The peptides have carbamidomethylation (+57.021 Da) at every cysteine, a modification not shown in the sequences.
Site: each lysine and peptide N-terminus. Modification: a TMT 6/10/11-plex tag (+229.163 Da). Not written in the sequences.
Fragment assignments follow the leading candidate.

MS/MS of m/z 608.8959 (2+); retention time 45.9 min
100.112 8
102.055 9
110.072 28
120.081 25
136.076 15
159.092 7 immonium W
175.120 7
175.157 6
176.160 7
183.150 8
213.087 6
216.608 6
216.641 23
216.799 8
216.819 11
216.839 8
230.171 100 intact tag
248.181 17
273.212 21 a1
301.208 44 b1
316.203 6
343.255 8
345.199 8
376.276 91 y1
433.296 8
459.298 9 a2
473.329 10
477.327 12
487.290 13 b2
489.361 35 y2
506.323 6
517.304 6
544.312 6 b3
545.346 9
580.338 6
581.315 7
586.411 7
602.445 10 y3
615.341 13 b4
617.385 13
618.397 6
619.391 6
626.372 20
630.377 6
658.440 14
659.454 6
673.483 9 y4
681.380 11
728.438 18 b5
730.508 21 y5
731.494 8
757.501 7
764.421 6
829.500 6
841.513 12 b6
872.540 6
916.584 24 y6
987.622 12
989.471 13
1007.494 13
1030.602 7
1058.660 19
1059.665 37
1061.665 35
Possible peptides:
#1 AWGALIK (0.99)
PTMs: only the fixed ones
Calculated monoisotopic mass: 1215.7745 Da
Error: +2.2 ppm
Intensity explained: 45%
Bond coverage: 6 of 6
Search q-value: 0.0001
Protein match: Nuclear cap-binding protein subunit 3 (Ncbp3, D3ZXL5)
Position in protein: 575-581
Protein's organism: Rattus norvegicus
Measured neutral mass: 1215.777 Da

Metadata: Taxon: Rattus norvegicus. Sample details: material: adenohypophysis; multiplexed conditions: negative control and GnRH (gonadorelin) treated. The proteins underwent trypsin digestion. Spectra from Q Exactive HF, fragmentation method HCD.